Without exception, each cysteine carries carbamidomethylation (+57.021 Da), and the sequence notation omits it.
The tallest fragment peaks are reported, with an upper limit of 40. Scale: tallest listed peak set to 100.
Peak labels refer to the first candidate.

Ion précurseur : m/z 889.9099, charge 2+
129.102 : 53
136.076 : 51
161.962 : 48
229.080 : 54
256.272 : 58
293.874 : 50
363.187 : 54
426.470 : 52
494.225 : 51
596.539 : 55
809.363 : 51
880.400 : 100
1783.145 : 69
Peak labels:
* 363.19 = y3+ +SEK
* 494.23 = y4+ +M
* 809.36 = y7+ +TDV
* 880.40 = y8+ +A
* 229.08 = b2+ +[Acetyl]-AD
* 129.10 = y1-H2O+
Putative IDs:
1) [Acetyl]-ADVDTNQIATDVMSEK (high, 90%)
Chemical formula: C72H119N19O31S
Calculated mass: 1777.8040 Da
Explained intensity: 49%
Cleavages seen: 5 of 15
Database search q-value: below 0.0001
Protein: Uncharacterized protein (TRIADDRAFT_58025, B3S2H3)
Observed mass: 1777.805 Da

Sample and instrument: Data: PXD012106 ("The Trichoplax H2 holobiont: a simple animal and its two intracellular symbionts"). The sample was prepared from Trichoplax sp. H2. Sample conditions: material: whole animals. Digestion: trypsin. The mass spectrometer used was Q Exactive, with HCD as the fragmentation method.